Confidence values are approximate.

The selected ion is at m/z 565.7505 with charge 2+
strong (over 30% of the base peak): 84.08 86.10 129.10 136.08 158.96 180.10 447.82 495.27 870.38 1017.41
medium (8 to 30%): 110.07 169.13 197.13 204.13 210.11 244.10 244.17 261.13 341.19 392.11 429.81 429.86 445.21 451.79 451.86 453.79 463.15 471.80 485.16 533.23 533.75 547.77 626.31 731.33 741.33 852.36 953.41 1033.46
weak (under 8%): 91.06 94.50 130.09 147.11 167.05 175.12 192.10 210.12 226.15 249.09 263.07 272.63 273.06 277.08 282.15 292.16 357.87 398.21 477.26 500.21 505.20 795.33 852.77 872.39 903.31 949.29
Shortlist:
1. IM(+15.99)EDMPGHGK (confidence 99%)
Chemical formula: C46H75N13O16S2
Monoisotopic mass: 1129.4896 Da
Error: -2.8 ppm
Matched intensity: 49%
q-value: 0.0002
Taxon: Nitrososphaera viennensis
Peak assignments: 147.11: y1 | 204.13: y2 | 341.19: y3 | 398.21: y4 | 495.27: y5 | 626.31: y6 | 741.33: y7 | 870.38: y8 | 1017.41: y9 | 261.13: b2 | 505.20: b4 | 129.10: y1-H2O | 130.09: y1-NH3 | 852.36: y8-H2O | 953.41: y9-CH4SO | 500.21: y9-H2O++ | 197.13: b2-CH4SO | 533.75: parent-CH4SO++ | 392.11: int. M(+15.99)ED | 84.08: immonium K-NH3 | 86.10: immonium L/I | 110.07: immonium H

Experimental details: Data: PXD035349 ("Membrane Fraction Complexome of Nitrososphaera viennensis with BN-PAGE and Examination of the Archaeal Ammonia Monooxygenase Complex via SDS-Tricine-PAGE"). Biological source: Nitrososphaera viennensis EN76. Experimental condition: strain: EN76; material: membrane fraction; medium: freshwater medium with ammonium chloride and pyruvate; setting: continuous bioreactor culture; extract: n-dodecyl-beta-D-maltoside solubilised membrane proteins, gel bands. Proteins were subjected to digestion with trypsin. Acquired on Q Exactive HF. The peak lists were processed by MaxQuant, which moves fragments of known charge to their 1+ m/z.